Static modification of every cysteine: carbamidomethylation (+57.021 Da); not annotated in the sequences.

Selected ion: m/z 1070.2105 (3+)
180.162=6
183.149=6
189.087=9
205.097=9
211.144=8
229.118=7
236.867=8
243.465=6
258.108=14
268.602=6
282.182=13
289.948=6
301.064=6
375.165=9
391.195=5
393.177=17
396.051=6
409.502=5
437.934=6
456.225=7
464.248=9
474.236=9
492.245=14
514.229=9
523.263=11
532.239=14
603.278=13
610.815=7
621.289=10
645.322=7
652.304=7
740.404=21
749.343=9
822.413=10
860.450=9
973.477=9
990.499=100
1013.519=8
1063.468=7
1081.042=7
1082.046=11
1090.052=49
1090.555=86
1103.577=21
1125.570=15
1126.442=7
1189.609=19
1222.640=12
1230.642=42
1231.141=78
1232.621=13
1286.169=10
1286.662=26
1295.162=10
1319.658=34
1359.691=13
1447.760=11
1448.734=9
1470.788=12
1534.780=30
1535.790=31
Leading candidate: TSFGVEQPLAPGFTEISKSEIPAGIEGGAYR
How sure: confident
Modifications: none
Elemental formula: C144H222N36O47
Calculated mass: 3207.6088 Da
Share of listed intensity explained: 78%
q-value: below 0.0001
Source protein: 60S ribosomal protein L13 (CTHT_0045000, G0S992)
Neutral mass: 3207.610 Da
Interpreted peaks:
180.162=6 [?]
183.149=6 [internal PL-CO]
189.087=9 [b2]
205.097=9 [internal FG]
211.144=8 [internal PL]
229.118=7 [internal VE]
236.867=8 [?]
243.465=6 [?]
258.108=14 [internal EQ]
268.602=6 [?]
282.182=13 [internal PLA]
289.948=6 [?]
301.064=6 [?]
375.165=9 [b4-H2O]
391.195=5 [internal SFGV]
393.177=17 [b4]
396.051=6 [?]
409.502=5 [?]
437.934=6 [?]
456.225=7 [?]
464.248=9 [a5]
474.236=9 [b5-H2O]
492.245=14 [b5]
514.229=9 [?]
523.263=11 [y5]
532.239=14 [internal PGFTE]
603.278=13 [b6-H2O]
610.815=7 [?]
621.289=10 [b6]
645.322=7 [internal PGFTEI]
652.304=7 [y6]
740.404=21 [?]
749.343=9 [b7]
822.413=10 [y8]
860.450=9 [?]
973.477=9 [y10-NH3]
990.499=100 [y10]
1013.519=8 [?]
1063.468=7 [?]
1081.042=7 [y21-H2O++]
1082.046=11 [?]
1090.052=49 [y21++]
1090.555=86 [y21++ iso1]
1103.577=21 [y11]
1125.570=15 [y22++]
1126.442=7 [?]
1189.609=19 [?]
1222.640=12 [?]
1230.642=42 [y24++]
1231.141=78 [y24++ iso1]
1232.621=13 [y12]
1286.169=10 [y25-NH3++]
1286.662=26 [y25-NH3++ iso1]
1295.162=10 [?]
1319.658=34 [y13]
1359.691=13 [?]
1447.760=11 [y14]
1448.734=9 [?]
1470.788=12 [?]
1534.780=30 [y15]
1535.790=31 [y15 iso1]

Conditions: Source species: Thermochaetoides thermophila. The sample: material: purified mitochondrial complex I. The digesting enzyme was trypsin. The instrument was Orbitrap Fusion Lumos, and the fragmentation method was HCD.